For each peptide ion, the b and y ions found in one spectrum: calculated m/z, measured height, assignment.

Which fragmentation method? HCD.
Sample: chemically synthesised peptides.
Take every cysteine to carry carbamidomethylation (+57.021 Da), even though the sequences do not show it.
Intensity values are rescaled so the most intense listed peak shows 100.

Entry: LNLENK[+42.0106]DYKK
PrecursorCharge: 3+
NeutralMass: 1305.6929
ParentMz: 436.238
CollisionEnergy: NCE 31
masses: [147.113, 219.639, 228.134, 275.208, 341.218, 362.205, 419.227, 438.271, 483.748, 540.290, 553.298, 584.304, 597.312, 723.404, 837.446, 966.489, 1079.573]
heights: [40, 7, 78, 28, 2, 10, 32, 43, 22, 54, 39, 1, 32, 34, 100, 90, 2]
ion: ["y1", "y3²⁺", "b2", "y2", "b3", "y5²⁺", "y6²⁺", "y3", "y7²⁺", "y8²⁺", "y4", "b5", "y9²⁺", "y5", "y6", "y7", "y8"]

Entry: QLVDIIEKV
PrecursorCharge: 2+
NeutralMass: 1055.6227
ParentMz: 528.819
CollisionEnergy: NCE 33
masses: [118.086, 242.150, 246.181, 341.218, 375.224, 456.245, 470.279, 488.308, 569.329, 601.392, 716.419, 815.487, 928.571]
heights: [12, 32, 100, 10, 49, 7, 35, 58, 9, 41, 98, 67, 16]
ion: ["y1", "b2", "y2", "b3", "y3", "b4", "b8²⁺", "y4", "b5", "y5", "y6", "y7", "y8"]

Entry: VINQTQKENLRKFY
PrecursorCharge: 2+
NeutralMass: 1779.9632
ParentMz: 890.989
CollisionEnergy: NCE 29
masses: [213.160, 327.203, 457.245, 556.309, 613.346, 663.862, 726.918, 727.891, 784.913, 800.452, 840.473, 841.455, 969.515, 1097.610, 1225.669, 1326.716, 1568.818]
heights: [18, 14, 12, 9, 15, 15, 23, 17, 100, 32, 23, 30, 27, 30, 22, 38, 13]
ion: ["b2", "b3", "y3", "b5", "y4", "y10²⁺", "b12²⁺", "y11²⁺", "y12²⁺", "b13²⁺", "y6", "y13²⁺", "y7", "y8", "y9", "y10", "y12"]

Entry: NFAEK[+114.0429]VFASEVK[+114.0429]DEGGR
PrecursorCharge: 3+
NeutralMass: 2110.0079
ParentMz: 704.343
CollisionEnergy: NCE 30
masses: [175.119, 232.140, 262.119, 289.162, 333.156, 388.188, 418.204, 437.723, 462.198, 502.244, 533.231, 545.760, 581.278, 654.813, 775.369, 803.405, 825.416, 847.413, 874.438, 889.937, 925.456, 950.473, 1003.480, 1021.510, 1090.512, 1161.549, 1237.585, 1308.618, 1407.686]
heights: [9, 6, 71, 27, 39, 20, 41, 32, 8, 5, 90, 20, 14, 15, 100, 15, 34, 5, 54, 16, 47, 5, 30, 6, 61, 42, 4, 56, 16]
ion: ["y1", "y2", "b2", "y3", "b3", "y6²⁺", "y4", "y7²⁺", "b4", "y8²⁺", "y5", "y9²⁺", "y10²⁺", "y11²⁺", "y6", "b6", "y13²⁺", "b13²⁺", "y7", "y14²⁺", "y15²⁺", "b7", "y8", "b8", "y9", "y10", "b10", "y11", "y12"]

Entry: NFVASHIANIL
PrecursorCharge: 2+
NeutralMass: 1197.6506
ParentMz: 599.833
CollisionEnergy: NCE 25
masses: [132.102, 245.186, 262.119, 359.229, 361.187, 420.722, 430.266, 432.224, 477.743, 534.285, 542.811, 656.315, 680.409, 767.441, 769.399, 838.478, 840.436, 937.547, 954.479, 1067.563]
heights: [21, 25, 68, 4, 47, 5, 2, 4, 64, 26, 2, 4, 4, 8, 9, 35, 21, 43, 100, 17]
ion: ["y1", "y2", "b2", "y3", "b3", "b8²⁺", "y4", "b4", "b9²⁺", "b10²⁺", "y10²⁺", "b6", "y6", "y7", "b7", "y8", "b8", "y9", "b9", "b10"]

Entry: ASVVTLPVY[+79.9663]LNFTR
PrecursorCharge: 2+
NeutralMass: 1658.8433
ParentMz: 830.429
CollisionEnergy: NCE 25
masses: [258.145, 357.213, 458.261, 545.260, 571.345, 601.802, 701.860, 893.392, 992.460, 1089.513, 1202.597, 1303.645, 1402.713]
heights: [4, 4, 5, 11, 4, 4, 1, 2, 2, 100, 11, 15, 2]
ion: ["b3", "b4", "b5", "y8²⁺", "b6", "y9²⁺", "y11²⁺", "y6", "y7", "y8", "y9", "y10", "y11"]

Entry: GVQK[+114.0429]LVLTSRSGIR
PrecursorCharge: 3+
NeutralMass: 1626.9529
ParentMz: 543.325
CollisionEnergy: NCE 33
masses: [157.097, 175.119, 285.156, 338.198, 388.722, 432.257, 445.264, 494.799, 527.294, 551.341, 640.378, 672.410, 727.428, 736.439]
heights: [12, 9, 6, 3, 14, 2, 26, 48, 4, 100, 2, 86, 9, 99]
ion: ["b2", "y1", "b3", "y6²⁺", "y7²⁺", "y4", "y8²⁺", "y9²⁺", "b4", "y10²⁺", "b5", "y11²⁺", "b13²⁺", "y12²⁺"]

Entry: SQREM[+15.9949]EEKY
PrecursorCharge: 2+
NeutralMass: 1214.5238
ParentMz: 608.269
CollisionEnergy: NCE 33
masses: [182.081, 216.098, 310.176, 372.199, 389.163, 439.219, 453.685, 501.242, 517.732, 648.277, 777.320, 906.362, 1034.457]
heights: [12, 5, 28, 7, 8, 9, 5, 7, 13, 13, 37, 100, 7]
ion: ["y1", "b2", "y2", "b3", "b6²⁺", "y3", "b7²⁺", "b4", "b8²⁺", "b5", "b6", "b7", "b8"]